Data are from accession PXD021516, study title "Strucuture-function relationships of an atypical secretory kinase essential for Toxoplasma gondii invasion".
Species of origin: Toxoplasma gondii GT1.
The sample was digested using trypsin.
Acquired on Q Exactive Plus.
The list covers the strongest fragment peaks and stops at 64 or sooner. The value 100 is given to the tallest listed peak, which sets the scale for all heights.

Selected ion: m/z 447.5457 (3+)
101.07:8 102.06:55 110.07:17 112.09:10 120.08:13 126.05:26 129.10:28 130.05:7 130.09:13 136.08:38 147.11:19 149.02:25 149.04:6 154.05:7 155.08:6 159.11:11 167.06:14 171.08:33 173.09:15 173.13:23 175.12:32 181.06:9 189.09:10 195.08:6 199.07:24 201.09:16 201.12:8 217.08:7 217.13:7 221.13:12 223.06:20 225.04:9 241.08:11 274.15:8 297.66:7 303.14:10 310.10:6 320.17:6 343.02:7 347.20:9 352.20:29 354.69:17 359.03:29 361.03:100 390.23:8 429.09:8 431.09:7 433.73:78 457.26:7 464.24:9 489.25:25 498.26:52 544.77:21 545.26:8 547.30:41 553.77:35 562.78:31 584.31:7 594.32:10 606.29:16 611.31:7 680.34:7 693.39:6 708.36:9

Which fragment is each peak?
ion	m/z
y6++	433.73
a1	102.06
y7++	498.26
y4	547.30
imm(Y)	136.08
y8-H2O++	553.77
y1	175.12
y8++	562.78
y5++	352.20
y7-H2O++	489.25
b2-H2O	199.07
y9++	606.29
imm(F)	120.08
imm(R-NH3)	112.09
a2	189.09
y4++	274.15
imm(Q)	101.07
b2	217.08
internal YR	320.17

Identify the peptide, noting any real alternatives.
ESEEYRPFQR
Match confidence: secure